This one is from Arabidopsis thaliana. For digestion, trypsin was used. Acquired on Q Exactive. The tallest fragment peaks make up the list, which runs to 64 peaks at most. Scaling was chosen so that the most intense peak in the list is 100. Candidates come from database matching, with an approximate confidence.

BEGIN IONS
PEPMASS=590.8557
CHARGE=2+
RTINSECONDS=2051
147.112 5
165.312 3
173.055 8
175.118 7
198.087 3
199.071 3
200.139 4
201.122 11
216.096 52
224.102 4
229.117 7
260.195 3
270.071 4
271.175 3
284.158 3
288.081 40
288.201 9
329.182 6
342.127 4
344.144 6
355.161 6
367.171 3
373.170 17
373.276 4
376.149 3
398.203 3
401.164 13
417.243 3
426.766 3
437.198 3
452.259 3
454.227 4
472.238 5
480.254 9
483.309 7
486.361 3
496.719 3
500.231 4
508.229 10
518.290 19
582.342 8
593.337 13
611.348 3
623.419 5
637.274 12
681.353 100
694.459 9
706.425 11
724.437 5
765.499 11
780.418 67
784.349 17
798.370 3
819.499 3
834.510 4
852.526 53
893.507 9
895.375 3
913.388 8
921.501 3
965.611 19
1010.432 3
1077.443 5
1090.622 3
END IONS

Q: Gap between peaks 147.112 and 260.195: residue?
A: The residue mass of leucine or isoleucine (L/I) is 113.084, which matches the gap of 113.083.

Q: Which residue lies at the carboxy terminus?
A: K = lysine.

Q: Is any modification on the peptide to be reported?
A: No, there is none to report.

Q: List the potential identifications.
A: TNISAAHILLK - 0.99

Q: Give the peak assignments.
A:
mz,ion
147.112,y1 +K
260.195,y2 +L
373.276,y3 +L
486.361,y4 +I
623.419,y5 +H
694.459,y6 +A
765.499,y7 +A
852.526,y8 +S
426.766,y8++
965.611,y9 +I
483.309,y9++
216.096,b2 +TN
329.182,b3 +I
921.501,b9
834.510,y8-H2O
198.087,b2-H2O
199.071,b2-NH3
398.203,b4-H2O
452.259,b9-H2O++
582.342,precursor-NH3++
367.171,int SAAH

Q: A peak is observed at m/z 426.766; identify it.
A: The ion y8++ accounts for m/z 426.766: the last 8 residues (SAAHILLK), charge 2+.

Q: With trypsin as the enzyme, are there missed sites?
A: None were missed.